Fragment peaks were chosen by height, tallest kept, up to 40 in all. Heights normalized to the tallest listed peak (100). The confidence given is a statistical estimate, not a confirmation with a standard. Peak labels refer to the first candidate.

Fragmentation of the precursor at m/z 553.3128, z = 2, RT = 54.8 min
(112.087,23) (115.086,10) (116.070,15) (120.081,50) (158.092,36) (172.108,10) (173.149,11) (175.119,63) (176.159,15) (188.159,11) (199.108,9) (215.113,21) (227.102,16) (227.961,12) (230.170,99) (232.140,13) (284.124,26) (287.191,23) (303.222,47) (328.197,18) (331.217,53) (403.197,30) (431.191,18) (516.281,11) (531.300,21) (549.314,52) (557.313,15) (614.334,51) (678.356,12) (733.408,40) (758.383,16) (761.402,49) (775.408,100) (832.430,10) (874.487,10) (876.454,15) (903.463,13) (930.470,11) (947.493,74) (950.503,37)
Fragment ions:
m/z 775.408: y7
m/z 230.170: tag ion
m/z 175.119: y1
m/z 331.217: b1
m/z 549.314: y5
m/z 614.334: b4
m/z 120.081: immonium F
m/z 761.402: b5
m/z 303.222: a1
m/z 733.408: a5
m/z 158.092: y1-NH3
m/z 284.124: internal PEG
m/z 112.087: immonium R-NH3
m/z 215.113: y2-NH3
m/z 328.197: y3-NH3
m/z 431.191: internal PEGF
m/z 227.102: internal PE
m/z 758.383: y7-NH3
m/z 557.313: b3
m/z 232.140: y2
m/z 678.356: y6
m/z 874.487: b6
m/z 199.108: internal PE-CO
ID: (tmt)-TPEGFLGR
Est. probability: 0.99
Formula: C47[13C]4H81N12[15N]O14; Theoretical neutral mass: 1104.6130 Da; Source protein: No-mechanoreceptor potential A long isoform (nompA, Q9BMD5); Position in protein: 1037-1044; Protein's organism: Drosophila melanogaster; Residues the ladder does not order: none

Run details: Source organism: Drosophila melanogaster. Experimental condition: material: embryos; time: 18-24 h after egg laying; extract: anti-HA immunoprecipitation; mixed conditions: BRWD3-HA IP and Oregon-R control IP, 3 replicates each. The protease here was trypsin. How were the spectra acquired? On Orbitrap Fusion, using HCD.